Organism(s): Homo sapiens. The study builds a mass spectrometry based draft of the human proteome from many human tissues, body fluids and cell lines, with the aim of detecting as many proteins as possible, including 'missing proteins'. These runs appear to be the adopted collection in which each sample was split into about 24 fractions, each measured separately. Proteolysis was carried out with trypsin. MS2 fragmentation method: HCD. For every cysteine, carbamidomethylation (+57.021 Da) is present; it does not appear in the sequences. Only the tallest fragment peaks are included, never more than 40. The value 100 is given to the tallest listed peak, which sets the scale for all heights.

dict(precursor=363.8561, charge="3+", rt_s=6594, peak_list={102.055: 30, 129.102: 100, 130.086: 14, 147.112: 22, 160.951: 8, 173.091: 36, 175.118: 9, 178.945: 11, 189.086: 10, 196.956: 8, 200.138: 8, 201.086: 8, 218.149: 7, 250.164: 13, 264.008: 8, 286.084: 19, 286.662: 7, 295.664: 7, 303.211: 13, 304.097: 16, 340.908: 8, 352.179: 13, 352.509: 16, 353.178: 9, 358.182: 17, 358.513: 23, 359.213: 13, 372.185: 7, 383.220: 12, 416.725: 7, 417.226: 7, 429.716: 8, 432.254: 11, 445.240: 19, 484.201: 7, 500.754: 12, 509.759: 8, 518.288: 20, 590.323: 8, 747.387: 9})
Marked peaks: 147.11: y1+ +K, 218.15: y2+ +A, 518.29: y5+ +GDK, 359.21: y7++ +AK, 416.73: y8++ +D, 445.24: y9++ +G, 509.76: y10++ +E, 201.09: b2+ +AE, 129.10: y1-H2O+, 130.09: y1-NH3+, 200.14: y2-H2O+, 500.75: y10-H2O++, 173.09: a2+, 358.18: precursor-NH3+++, 372.19: int GDAK, 102.06: imm. E, 417.23: y8++ M+1
Shortlist: {"AEGDAKGDKAK": 0.99}
Modified residues: none
Calculated mass: 1088.5462 Da
Bond coverage: 7 of 10
Organism: Homo sapiens
Measured neutral mass: 1088.546 Da